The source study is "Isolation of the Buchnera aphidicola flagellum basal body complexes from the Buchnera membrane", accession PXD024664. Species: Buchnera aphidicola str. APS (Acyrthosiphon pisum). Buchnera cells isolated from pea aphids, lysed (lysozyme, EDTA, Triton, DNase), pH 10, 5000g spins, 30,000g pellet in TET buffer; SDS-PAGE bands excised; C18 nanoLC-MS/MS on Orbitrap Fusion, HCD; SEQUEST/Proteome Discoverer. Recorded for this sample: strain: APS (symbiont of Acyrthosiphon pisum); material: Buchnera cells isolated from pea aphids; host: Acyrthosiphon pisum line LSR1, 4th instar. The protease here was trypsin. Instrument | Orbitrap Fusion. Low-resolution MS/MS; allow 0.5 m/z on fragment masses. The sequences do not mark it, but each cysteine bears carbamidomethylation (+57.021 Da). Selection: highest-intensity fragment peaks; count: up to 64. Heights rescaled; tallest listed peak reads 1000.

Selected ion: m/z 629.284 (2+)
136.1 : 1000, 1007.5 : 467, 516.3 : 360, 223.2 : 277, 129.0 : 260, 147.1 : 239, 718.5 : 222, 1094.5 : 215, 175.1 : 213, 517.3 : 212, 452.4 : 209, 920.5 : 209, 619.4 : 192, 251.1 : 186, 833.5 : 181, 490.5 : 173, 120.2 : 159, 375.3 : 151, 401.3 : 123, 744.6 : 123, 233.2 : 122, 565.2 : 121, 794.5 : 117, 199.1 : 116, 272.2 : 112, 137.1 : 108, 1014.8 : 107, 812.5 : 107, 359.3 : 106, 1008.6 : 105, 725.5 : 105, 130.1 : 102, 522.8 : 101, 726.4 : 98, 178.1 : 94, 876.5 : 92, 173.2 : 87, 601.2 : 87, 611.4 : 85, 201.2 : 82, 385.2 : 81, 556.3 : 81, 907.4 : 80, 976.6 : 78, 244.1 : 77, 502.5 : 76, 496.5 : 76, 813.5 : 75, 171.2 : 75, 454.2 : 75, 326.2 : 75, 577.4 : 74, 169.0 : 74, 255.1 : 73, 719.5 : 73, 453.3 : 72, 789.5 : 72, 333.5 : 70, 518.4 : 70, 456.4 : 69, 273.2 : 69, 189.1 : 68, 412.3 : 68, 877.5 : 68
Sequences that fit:
1) YSSSDVEDSIR	firm, 99%
PTMs: none | Formula: C51H80N14O23 | Calculated monoisotopic mass: 1256.5521 Da | Share of listed intensity explained: 32% | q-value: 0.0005 | Neutral mass: 1256.553 Da | Order taken from the database: S9-I10
Ions assigned: 175.1 -> y1, 223.2 -> a2, 233.2 -> b2-H2O, 251.1 -> b2, 375.3 -> y3, 490.5 -> y4, 611.4 -> a6, 619.4 -> y5, 718.5 -> y6, 719.5 -> y6 isotope, 833.5 -> y7, 920.5 -> y8, 1007.5 -> y9, 1008.6 -> y9 isotope, 1094.5 -> y10